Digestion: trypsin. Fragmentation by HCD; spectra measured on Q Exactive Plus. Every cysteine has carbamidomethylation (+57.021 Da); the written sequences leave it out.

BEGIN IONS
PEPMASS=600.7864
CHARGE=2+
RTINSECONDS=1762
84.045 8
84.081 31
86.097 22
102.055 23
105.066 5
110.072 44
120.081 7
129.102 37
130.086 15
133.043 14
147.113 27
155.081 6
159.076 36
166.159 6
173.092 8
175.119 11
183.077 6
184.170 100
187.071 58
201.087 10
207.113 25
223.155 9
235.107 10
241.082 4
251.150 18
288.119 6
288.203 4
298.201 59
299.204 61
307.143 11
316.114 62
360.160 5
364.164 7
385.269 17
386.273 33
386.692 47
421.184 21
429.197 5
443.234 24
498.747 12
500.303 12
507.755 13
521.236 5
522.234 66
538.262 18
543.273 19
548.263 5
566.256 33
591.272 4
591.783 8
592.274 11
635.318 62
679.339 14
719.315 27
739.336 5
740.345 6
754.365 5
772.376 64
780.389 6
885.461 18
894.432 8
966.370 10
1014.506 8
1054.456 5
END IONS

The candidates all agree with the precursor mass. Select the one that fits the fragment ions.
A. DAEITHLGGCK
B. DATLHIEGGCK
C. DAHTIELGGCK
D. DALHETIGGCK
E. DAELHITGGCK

E (DAELHITGGCK). Ion matches (b and y): 17 for A, 13 for B, 12 for C, 13 for D and 21 for E.

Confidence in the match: very high
Peak annotations: 522.23: y5, 772.38: y7, 316.11: b3, 635.32: y6, 187.07: b2, 386.69: y7^2, 110.07: Imm-H, 129.10: y1-18, 159.08: a2, 566.26: b5, 84.08: Imm-K-17, 147.11: y1, 443.23: y8^2, 102.06: Imm-E, 86.10: Imm-L/I, 421.18: y4, 543.27: y10^2, 251.15: internal LH, 538.26: a5, 885.46: y8, 130.09: y1-17, 133.04: Imm-C(cam), 679.34: b6, 507.76: y9^2, 498.75: y9-18^2, 592.27: precursor-17^2, 307.14: y2, 201.09: internal AE, 223.16: internal LH-28, 591.78: precursor-18^2, 894.43: b9, 84.05: Imm-E-18, 1014.51: y9, 173.09: internal AE-28, 364.16: y3, 288.12: a3, 780.39: b7, 183.08: internal AE-18, 429.20: b4, 754.37: y7-18, 1054.46: b10